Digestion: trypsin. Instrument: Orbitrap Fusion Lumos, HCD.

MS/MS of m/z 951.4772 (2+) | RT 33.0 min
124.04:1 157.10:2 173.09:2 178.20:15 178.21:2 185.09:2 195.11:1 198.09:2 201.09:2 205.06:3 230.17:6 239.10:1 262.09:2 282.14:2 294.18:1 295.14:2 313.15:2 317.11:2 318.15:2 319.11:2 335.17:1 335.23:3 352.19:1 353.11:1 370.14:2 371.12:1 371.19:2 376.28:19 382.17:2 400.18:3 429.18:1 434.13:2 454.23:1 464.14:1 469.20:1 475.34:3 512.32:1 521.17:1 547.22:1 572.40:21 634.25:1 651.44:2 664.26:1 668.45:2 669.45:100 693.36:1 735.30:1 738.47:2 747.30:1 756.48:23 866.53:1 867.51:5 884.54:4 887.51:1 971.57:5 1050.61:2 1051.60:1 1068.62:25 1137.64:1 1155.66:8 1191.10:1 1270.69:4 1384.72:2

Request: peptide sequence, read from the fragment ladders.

The precursor sits at m/z 951.4772 with charge 2+, so the neutral mass is 1900.940 Da.

y fragments, read from the C-terminus, starting with one water and one proton (19.018):
y1 376.28: +357.26 = K(+229.16)
y2 475.34: +99.06 = V
y3 572.40: +97.06 = P
y4 669.45: +97.05 = P
y5 756.48: +87.03 = S
y6 884.54: +128.06 = Q
y7 971.57: +87.03 = S
y8 1068.62: +97.05 = P
y9 1155.66: +87.04 = S
y10 1270.69: +115.03 = D
y11 1384.72: +114.03 = N
The gap from the last y ion to the whole peptide (MH+) is 517.23, which corresponds to a stretch of undetermined residues

Stepping through the b ions from the N-terminus, beginning from a proton (1.007):
b2 201.09: +200.08 = a gap that could be A + E
b4 371.19: +170.10 = a gap that could be A + V, or G + L/I
b 747.30: +376.11 = a stretch of undetermined residues

Between the cleavages of b 371.19 and y 1384.72, by the precursor mass: 147.04 = M(+15.99)

From these steps alone: <gap 200.08><gap 170.10>M[Oxidation]NDSPSQSPPVK[TMT6plex].

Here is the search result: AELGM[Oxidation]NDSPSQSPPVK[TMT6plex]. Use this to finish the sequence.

AE weighs 200.080, for the gap of 200.08.
LG weighs 170.106, for the gap of 170.10.
Calculated mass 1900.940 Da; observed 1900.940 Da.

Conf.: 0.99
Assigned peaks:
376.28 y1
475.34 y2
572.40 y3
669.45 y4
756.48 y5
884.54 y6
971.57 y7
1068.62 y8
1155.66 y9
1270.69 y10
1384.72 y11
201.09 b2
371.19 b4
747.30 b7
651.44 y4-H2O
738.47 y5-H2O
866.53 y6-H2O
867.51 y6-NH3
1050.61 y8-H2O
1051.60 y8-NH3
1137.64 y9-H2O
454.23 b5-CH4SO
173.09 a2
157.10 internal-SP-CO
185.09 internal-SP
195.11 internal-PP
205.06 internal-GM[Oxidation]
262.09 internal-M[Oxidation]N
282.14 internal-SPP
294.18 internal-PPV
295.14 internal-PSQ-H2O
313.15 internal-PSQ
317.11 internal-NDS
318.15 internal-LGM[Oxidation]
319.11 internal-GM[Oxidation]N
400.18 internal-SPSQ
434.13 internal-GM[Oxidation]ND
464.14 internal-M[Oxidation]NDS
230.17 tag ion